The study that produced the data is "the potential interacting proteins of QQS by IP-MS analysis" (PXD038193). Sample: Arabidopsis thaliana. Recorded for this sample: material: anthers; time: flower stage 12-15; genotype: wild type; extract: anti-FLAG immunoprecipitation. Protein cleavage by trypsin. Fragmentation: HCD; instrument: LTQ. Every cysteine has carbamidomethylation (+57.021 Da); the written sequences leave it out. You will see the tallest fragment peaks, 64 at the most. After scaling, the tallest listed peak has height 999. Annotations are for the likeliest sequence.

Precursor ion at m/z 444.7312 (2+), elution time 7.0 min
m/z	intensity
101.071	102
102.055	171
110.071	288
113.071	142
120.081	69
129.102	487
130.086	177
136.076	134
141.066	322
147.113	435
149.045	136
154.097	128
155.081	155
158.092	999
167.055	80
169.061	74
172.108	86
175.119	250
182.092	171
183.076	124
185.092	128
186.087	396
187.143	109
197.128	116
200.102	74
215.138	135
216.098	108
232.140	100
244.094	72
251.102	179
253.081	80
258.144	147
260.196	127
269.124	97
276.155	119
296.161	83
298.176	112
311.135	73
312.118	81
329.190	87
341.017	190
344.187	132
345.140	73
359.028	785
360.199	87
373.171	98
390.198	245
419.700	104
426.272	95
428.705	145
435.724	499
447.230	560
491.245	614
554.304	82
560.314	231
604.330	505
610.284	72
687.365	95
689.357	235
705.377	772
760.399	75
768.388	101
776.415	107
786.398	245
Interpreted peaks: a1 101.071, Imm-E 102.055, y1-17 158.092, a2 172.108, y1 175.119, b2-18 182.092, b2-17 183.076, b2 200.102, y2 232.140, b3-18 311.135, b3-17 312.118, y3 360.199, parent-18(2+) 435.724, y4 447.230, y5 560.314, y6 689.357, y7 760.399
Ranked matches:
  QAEISQGR | confident, 99%
PTMs: none
Molecular formula: C35H61N13O14
Theoretical neutral mass: 887.4461 Da
Precursor error: +2.0 ppm
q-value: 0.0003
Order taken from the database: none